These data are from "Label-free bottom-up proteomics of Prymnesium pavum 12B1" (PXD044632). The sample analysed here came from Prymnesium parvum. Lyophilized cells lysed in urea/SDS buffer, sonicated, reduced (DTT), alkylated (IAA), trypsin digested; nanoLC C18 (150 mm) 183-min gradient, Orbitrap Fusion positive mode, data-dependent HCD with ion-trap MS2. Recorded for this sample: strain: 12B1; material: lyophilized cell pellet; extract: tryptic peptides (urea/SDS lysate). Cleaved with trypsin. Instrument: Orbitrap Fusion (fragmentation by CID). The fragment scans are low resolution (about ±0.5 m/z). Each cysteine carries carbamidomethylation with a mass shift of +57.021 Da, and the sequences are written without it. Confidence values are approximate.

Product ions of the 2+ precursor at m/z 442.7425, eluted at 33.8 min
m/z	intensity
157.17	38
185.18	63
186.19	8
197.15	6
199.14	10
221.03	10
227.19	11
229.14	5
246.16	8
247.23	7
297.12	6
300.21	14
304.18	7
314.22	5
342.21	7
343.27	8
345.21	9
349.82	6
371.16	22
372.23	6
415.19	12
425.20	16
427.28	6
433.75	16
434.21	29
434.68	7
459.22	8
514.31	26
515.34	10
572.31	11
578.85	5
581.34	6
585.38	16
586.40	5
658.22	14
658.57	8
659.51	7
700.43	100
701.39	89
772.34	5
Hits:
1. ALDAPNVGK - fairly confident
PTMs: none
Elemental formula: C38H65N11O13
Calculated mass: 883.4763 Da
Precursor error: -6.6 ppm
Cleavages seen: 3 of 8
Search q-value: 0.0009
Species: Prymnesium parvum
Observed mass: 883.470 Da
Marked peaks: a2 157.17 | b2 185.18 | b3 300.21 | a4 343.27 | b4 371.16 | b4 iso1 372.23 | p-H2O^2 433.75 | y5 514.31 | y5 iso1 515.34 | y6 585.38 | y6 iso1 586.40 | y7 700.43